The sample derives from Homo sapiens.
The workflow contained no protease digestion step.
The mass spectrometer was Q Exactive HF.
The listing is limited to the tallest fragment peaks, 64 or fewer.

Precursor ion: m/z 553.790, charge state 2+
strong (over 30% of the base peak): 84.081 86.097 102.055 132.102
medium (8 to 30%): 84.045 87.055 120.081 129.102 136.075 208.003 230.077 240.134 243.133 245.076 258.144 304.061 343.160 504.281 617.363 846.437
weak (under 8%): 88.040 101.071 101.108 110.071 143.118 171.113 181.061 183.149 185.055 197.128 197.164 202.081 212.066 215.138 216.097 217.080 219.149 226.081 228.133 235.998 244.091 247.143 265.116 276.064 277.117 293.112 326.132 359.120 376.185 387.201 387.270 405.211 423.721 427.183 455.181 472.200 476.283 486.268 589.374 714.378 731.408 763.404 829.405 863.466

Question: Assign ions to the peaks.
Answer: 132.102 = y1 +L | 258.144 = b2 +KE | 405.211 = b3 +F | 504.281 = b4 +V | 617.363 = b5 +L | 731.408 = b6 +N | 846.437 = b7 +D | 423.721 = b7++ | 243.133 = y2-H2O | 472.200 = y4-H2O | 240.134 = b2-H2O | 387.201 = b3-H2O | 486.268 = b4-H2O | 714.378 = b6-NH3 | 829.405 = b7-NH3 | 101.108 = a1 | 476.283 = a4 | 589.374 = a5 | 202.081 = int(ND-CO) | 217.080 = int(DE-CO) | 219.149 = int(FV-CO) | 228.133 = int(LN) | 230.077 = int(ND) | 245.076 = int(DE) | 247.143 = int(FV) | 277.117 = int(EF) | 343.160 = int(LND) | 359.120 = int(NDE) | 376.185 = int(EFV) | 84.045 = imm. E-H2O | 84.081 = imm. K-NH3 | 86.097 = imm. L/I | 87.055 = imm. N | 88.040 = imm. D | 102.055 = imm. E | 120.081 = imm. F

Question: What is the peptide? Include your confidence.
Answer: KEFVLNDEL
Confidence: high

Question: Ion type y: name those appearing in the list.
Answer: y1.

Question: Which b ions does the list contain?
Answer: b2, b3, b4, b5, b6 and b7.

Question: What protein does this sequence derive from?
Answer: Flavin-containing monooxygenase 1 (FMO1, Q01740), residues 280 to 288.

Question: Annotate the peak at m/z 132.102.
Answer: The ion y1 gives the peak at m/z 132.102; it corresponds to the last residue (L), charge 1+.